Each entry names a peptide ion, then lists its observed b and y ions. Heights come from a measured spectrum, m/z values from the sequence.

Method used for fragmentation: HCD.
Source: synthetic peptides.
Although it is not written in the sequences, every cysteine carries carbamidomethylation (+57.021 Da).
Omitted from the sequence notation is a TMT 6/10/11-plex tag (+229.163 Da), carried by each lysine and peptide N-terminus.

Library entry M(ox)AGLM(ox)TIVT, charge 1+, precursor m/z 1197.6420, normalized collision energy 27
377.2056(12) (b1), 448.2427(10) (b2), 505.2642(6) (b3), 618.3483(24) (b4), 765.3837(20) (b5)
821.4437(2) (y8), 866.4313(26) (b6), 979.5154(80) (b7), 1078.5839(100) (b8)

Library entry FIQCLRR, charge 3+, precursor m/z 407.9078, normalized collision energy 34
166.1137(2) (y2²⁺), 175.1190(90) (y1), 222.6557(10) (y3²⁺), 302.6710(5) (y4²⁺), 331.2201(4) (y2)
366.7003(9) (y5²⁺), 377.2386(100) (b1), 423.2423(25) (y6²⁺), 444.3041(3) (y3), 490.3227(48) (b2)
524.3022(15) (b6²⁺), 604.3348(3) (y4), 618.3813(15) (b3), 732.3934(1) (y5), 778.4119(4) (b4)
891.4960(3) (b5)

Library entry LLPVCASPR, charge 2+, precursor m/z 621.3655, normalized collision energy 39
175.1190(12) (y1), 272.1717(16) (y2), 343.2543(100) (b1), 359.2037(5) (y3), 393.7000(3) (y7²⁺)
430.2408(6) (y4), 456.3383(71) (b2), 553.3911(3) (b3), 590.2715(6) (y5), 652.4595(19) (b4)
689.3399(3) (y6), 786.3927(56) (y7), 812.4902(7) (b5), 883.5273(5) (b6), 899.4767(25) (y8)
970.5593(7) (b7)

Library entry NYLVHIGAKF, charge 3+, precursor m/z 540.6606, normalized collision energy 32
166.0863(1) (y1), 344.2131(2) (b1), 382.7470(1) (y5²⁺), 428.7476(44) (b5²⁺), 451.2765(10) (y6²⁺)
485.2896(6) (b6²⁺), 507.2765(14) (b2), 513.8004(5) (b7²⁺), 523.3442(9) (y2), 549.3189(3) (b8²⁺)
594.3813(10) (y3), 620.3605(38) (b3), 651.4027(94) (y4), 719.4290(100) (b4), 764.4868(39) (y5)
856.4879(9) (b5), 901.5457(6) (y6)

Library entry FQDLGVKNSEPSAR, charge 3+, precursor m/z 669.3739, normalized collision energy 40
175.1190(59) (y1), 246.1561(7) (y2), 333.1881(3) (y3), 377.2386(28) (b1), 430.2408(100) (y4)
505.2972(16) (b2), 608.8460(3) (y9²⁺), 620.3242(77) (b3), 623.8817(11) (b7²⁺), 637.3568(9) (y10²⁺)
646.3155(9) (y6), 680.9031(10) (b8²⁺), 693.8987(29) (y11²⁺), 724.4191(8) (b9²⁺), 733.4082(12) (b4)
751.4122(5) (y12²⁺), 760.3584(11) (y7), 788.9404(20) (b10²⁺), 790.4297(27) (b5), 815.4415(7) (y13²⁺)
837.4668(2) (b11²⁺), 880.9828(4) (b12²⁺), 889.4981(18) (b6), 916.5013(10) (b13²⁺), 1117.6163(7) (y8)
1216.6847(2) (y9), 1273.7062(6) (y10), 1386.7903(1) (y11), 1501.8171(1) (y12)

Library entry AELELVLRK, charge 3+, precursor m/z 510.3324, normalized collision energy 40
266.6920(3) (y2²⁺), 301.2073(18) (b1), 323.2341(5) (y3²⁺), 372.7683(7) (y4²⁺), 376.2757(62) (y1)
429.3103(82) (y5²⁺), 430.2499(37) (b2), 493.8316(4) (y6²⁺), 532.3768(3) (y2), 543.3340(37) (b3)
550.3737(27) (y7²⁺), 577.3608(12) (b8²⁺), 614.8950(16) (y8²⁺), 672.3766(100) (b4), 744.5293(2) (y4)
785.4606(45) (b5), 857.6134(3) (y5), 884.5291(13) (b6), 986.6560(3) (y6), 997.6131(3) (b7)
1099.7400(1) (y7)

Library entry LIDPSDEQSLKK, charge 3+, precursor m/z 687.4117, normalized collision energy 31
343.2543(12) (b1), 376.2757(6) (y1), 423.8125(2) (y3²⁺), 456.3383(8) (b2), 467.3285(4) (y4²⁺)
531.3578(9) (y5²⁺), 571.3653(57) (b3), 595.8791(23) (y6²⁺), 653.3926(2) (y7²⁺), 733.5336(3) (y2)
745.4349(100) (y9²⁺), 755.4501(1) (b5), 802.9484(12) (y10²⁺), 842.9797(4) (b11²⁺), 846.6177(1) (y3)
859.4905(13) (y11²⁺), 870.4770(12) (b6), 933.6497(3) (y4), 999.5196(5) (b7), 1127.5781(1) (b8)
1190.7509(1) (y6), 1327.6943(1) (b10)

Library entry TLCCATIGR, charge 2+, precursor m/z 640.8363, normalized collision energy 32
175.1190(94) (y1), 232.1404(17) (y2), 331.2179(53) (b1), 345.2245(8) (y3), 444.3019(37) (b2)
446.2722(11) (y4), 517.3093(14) (y5), 604.3326(28) (b3), 677.3399(24) (y6), 764.3632(24) (b4)
835.4004(37) (b5), 837.3705(54) (y7), 936.4481(100) (b6), 950.4547(80) (y8), 1049.5321(33) (b7)
1106.5536(54) (b8)